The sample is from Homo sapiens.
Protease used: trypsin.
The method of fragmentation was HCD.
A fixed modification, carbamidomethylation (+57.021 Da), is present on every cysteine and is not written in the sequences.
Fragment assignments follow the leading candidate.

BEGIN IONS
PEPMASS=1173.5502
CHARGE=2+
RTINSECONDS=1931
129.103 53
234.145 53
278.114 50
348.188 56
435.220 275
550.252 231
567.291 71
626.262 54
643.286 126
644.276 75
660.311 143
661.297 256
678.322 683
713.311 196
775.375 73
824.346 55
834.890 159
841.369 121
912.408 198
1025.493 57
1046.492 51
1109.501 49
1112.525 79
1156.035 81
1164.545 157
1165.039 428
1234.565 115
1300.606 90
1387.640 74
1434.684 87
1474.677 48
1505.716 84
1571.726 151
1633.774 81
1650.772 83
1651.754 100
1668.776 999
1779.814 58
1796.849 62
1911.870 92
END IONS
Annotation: y1-H2O = 129.103 | y2 = 234.145 | internal-NY = 278.114 | y3 = 348.188 | y4 = 435.220 | b6-H2O = 660.311 | b6 = 678.322 | y6 = 713.311 | b7 = 775.375 | y7-NH3 = 824.346 | y16^2 = 834.890 | y7 = 841.369 | y8 = 912.408 | y9 = 1025.493 | b10 = 1046.492 | y21^2 = 1109.501 | y10 = 1112.525 | precursor-H2O^2 = 1164.545 | precursor-NH3^2 = 1165.039 | b12 = 1234.565 | y12 = 1300.606 | y13 = 1387.640 | b14 = 1434.684 | y14 = 1474.677 | b15 = 1505.716 | y15 = 1571.726 | b16 = 1633.774 | y16-H2O = 1650.772 | y16-NH3 = 1651.754 | y16 = 1668.776 | b17-NH3 = 1779.814 | b17 = 1796.849 | b18 = 1911.870
Call: KNYGSQPPSSSTSLAQYDSNSK
Probability correct: 99%
Also possible: none in contention
PTMs: none | Calculated monoisotopic mass: 2345.0771 Da | Share of listed intensity explained: 85% | Protein: Cytoplasmic tyrosine-protein kinase BMX (BMX, P51813) | Location: 200-221 | Order not shown by the fragments: N2-Q6, S11-T12, S21-K22